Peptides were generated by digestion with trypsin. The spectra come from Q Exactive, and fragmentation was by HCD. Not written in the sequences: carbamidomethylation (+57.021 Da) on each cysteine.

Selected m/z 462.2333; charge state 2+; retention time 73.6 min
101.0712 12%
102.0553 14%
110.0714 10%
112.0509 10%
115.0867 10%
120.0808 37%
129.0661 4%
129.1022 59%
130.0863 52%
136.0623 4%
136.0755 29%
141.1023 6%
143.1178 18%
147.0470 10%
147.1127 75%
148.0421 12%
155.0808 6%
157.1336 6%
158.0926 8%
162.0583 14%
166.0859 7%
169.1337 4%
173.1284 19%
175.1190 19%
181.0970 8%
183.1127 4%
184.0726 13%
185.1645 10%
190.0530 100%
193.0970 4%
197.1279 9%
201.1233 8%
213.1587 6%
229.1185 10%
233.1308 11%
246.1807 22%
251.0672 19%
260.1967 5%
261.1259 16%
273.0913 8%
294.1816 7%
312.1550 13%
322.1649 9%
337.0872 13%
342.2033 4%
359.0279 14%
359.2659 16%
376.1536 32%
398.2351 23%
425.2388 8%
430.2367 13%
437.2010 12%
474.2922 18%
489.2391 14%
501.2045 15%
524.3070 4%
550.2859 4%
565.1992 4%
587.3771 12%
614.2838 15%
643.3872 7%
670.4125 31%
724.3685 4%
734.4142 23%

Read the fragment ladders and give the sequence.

Neutral precursor mass: 922.452 Da, from m/z 462.2333 at charge 2+.

y ions read from the C-terminal end; the starting point is water plus a proton (19.018):
y1 147.1127: +128.0949 = K
y2 246.1807: +99.0680 = V
y3 359.2659: +113.0852 = L/I
y4 474.2922: +115.0263 = D
y5 587.3771: +113.0849 = L/I
y6 734.4142: +147.0371 = M(+15.99)
Remaining mass between the last y ion and MH+: 189.05 = M(+15.99) with the terminal +42.01

b ions read from the N-terminal end; the starting point is a proton (1.007):
b1 190.0530: +189.0457 = M(+15.99) with the terminal +42.01
b2 337.0872: +147.0342 = M(+15.99)
b4 565.1992: +228.1120 = possibly D + L/I, or E + V, or M + P (order not shown)
The gap from the last b ion to the whole peptide (MH+, less water) is 340.25, which corresponds to an unassigned stretch

Result: [Acetyl]-M[Oxidation]M[Oxidation]LDLVK, 922.450 Da (calculated). Caveat: nothing in these steps tells L from I.

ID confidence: 99%
Assigned peaks: b1 = 190.05, y1 = 147.11, y1-H2O = 129.10, y1-NH3 = 130.09, int(M[Oxidation]LD) = 376.15, y6-CH4SO = 670.41, y6 = 734.41, y2 = 246.18, y4 = 474.29, y3 = 359.27, b4-CH4SO = 501.20, b5-CH4SO = 614.28, int(M[Oxidation]LDL) = 489.24, a1 = 162.06, b2 = 337.09, y5 = 587.38, b2-CH4SO = 273.09, int(LDL) = 342.20, b4 = 565.20